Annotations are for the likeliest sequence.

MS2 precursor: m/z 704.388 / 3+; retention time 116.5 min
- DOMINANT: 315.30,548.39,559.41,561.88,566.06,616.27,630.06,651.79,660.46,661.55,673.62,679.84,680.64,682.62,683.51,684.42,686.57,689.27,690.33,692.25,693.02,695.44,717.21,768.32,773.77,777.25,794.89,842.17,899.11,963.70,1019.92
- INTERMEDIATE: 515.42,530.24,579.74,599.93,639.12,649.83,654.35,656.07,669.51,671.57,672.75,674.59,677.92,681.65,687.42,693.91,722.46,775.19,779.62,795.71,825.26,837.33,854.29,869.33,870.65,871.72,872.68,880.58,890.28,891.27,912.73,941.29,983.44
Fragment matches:
315.30,y3 +PAK
559.41,y5 +PF
722.46,y6 +Y
963.70,y8 +QL
717.21,y12²⁺
773.77,y13²⁺ +I
842.17,y14²⁺ +H
561.88,y14³⁺
661.55,y16³⁺ +WL
639.12,b10²⁺
695.44,b11²⁺ +L
777.25,b12²⁺ +Y
630.06,b10-H2O²⁺
686.57,b11-H2O²⁺
Best hit: EWLHIARIEQLYPFPAK
Confidence: 99%
Other candidates: none in contention
Elemental formula: C102H151N25O24; Calculated monoisotopic mass: 2110.1364 Da; Intensity explained: 41%; Backbone bonds with an ion: 9 of 16; From protein: 2-oxoglutarate dehydrogenase E1 component (odhA, P23129); Measured neutral mass: 2110.142 Da; Order not fixed by the main ion series: W2-L3, A6-E9, P13-F14, P15-K17

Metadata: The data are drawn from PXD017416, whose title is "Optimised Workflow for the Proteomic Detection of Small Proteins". Source organism: Bacillus subtilis subsp. subtilis str. 168. Sample details: strain: 168 trp+; material: cells; extract: Lys-C digest; method: LTQ Orbitrap Elite, CID. The fragmentation method was CID. Low-resolution MS/MS; allow 0.5 m/z on fragment masses.